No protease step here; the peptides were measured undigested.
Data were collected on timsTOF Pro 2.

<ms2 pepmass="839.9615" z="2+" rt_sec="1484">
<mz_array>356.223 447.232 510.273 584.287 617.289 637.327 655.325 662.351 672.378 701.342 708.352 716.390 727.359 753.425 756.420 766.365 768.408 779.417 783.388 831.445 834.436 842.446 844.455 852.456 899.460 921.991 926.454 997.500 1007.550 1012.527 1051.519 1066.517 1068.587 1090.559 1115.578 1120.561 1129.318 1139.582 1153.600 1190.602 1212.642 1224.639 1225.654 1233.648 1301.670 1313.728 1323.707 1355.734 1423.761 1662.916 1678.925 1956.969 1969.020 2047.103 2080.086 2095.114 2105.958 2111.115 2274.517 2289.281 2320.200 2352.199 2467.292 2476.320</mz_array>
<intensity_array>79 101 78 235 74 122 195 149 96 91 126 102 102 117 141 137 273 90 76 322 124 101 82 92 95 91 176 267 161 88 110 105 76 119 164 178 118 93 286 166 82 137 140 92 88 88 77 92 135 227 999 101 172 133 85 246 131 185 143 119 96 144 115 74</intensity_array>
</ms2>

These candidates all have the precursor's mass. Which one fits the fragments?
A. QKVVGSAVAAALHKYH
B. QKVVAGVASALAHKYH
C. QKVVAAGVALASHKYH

Answer: B

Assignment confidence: very high
Peak annotations: [(447.232, "y3"), (584.287, "y4"), (655.325, "y5"), (768.408, "y6"), (997.500, "y9"), (1153.600, "y11"), (1224.639, "y12"), (1323.707, "y13"), (662.351, "y13^2"), (356.223, "b3"), (672.378, "b14-NH3^2"), (753.425, "b15-H2O^2"), (831.445, "p-NH3^2"), (1678.925, "p"), (1225.654, "y12+i")]